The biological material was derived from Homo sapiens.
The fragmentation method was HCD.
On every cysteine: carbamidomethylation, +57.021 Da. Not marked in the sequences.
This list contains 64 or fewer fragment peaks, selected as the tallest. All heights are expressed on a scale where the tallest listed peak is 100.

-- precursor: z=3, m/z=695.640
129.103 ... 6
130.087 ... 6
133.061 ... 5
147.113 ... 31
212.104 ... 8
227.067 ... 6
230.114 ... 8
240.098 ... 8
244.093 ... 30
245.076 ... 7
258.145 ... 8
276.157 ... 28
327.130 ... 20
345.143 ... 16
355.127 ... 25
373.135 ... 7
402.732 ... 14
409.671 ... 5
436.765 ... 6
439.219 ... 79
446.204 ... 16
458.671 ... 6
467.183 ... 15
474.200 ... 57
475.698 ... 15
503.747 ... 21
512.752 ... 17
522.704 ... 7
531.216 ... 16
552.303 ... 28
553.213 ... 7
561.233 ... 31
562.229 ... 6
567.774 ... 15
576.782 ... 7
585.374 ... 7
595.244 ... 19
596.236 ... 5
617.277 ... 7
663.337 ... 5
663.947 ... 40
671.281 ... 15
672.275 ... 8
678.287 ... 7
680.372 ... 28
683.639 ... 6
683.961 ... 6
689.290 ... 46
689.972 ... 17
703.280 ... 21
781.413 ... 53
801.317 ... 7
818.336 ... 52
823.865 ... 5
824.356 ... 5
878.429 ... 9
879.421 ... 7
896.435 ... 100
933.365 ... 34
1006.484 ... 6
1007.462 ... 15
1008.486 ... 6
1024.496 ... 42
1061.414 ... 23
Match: DPNFSQEDQQDTQIYEK
Confidence in the match: 65%
Alternative assignments: PDNFSQEDQQDTQIYEK, 35%
The order of two neighbouring residues is in doubt.
Neutral mass: 2083.898 Da
Annotation, assuming the first:
  896.435 y(7)
  439.219 y(3)
  474.200 b(4)
  781.413 y(6)
  818.336 b(7)
  689.290 b(6)
  1024.496 y(8)
  933.365 b(8)
  147.113 y(1)
  561.233 b(5)
  244.093 internal DQ
  552.303 y(4)
  276.157 y(2)
  355.127 internal QED-H2O
  1061.414 b(9)
  503.747 y(8)-H2O 2+
  327.130 b(3)
  689.972 p-NH3 3+
  512.752 y(8) 2+
  446.204 a(4)
  345.143 internal SQE
  671.281 b(6)-H2O
  567.774 y(9)-H2O 2+
  1007.462 y(8)-NH3
  878.429 y(7)-H2O
  212.104 internal PN
  230.114 internal TQ
  258.145 y(2)-H2O
  245.076 internal ED
  576.782 y(9) 2+
  373.135 internal QED
  879.421 y(7)-NH3
  129.103 y(1)-H2O
  1006.484 y(8)-H2O
  130.087 y(1)-NH3
  227.067 internal ED-H2O
  663.337 y(5)-NH3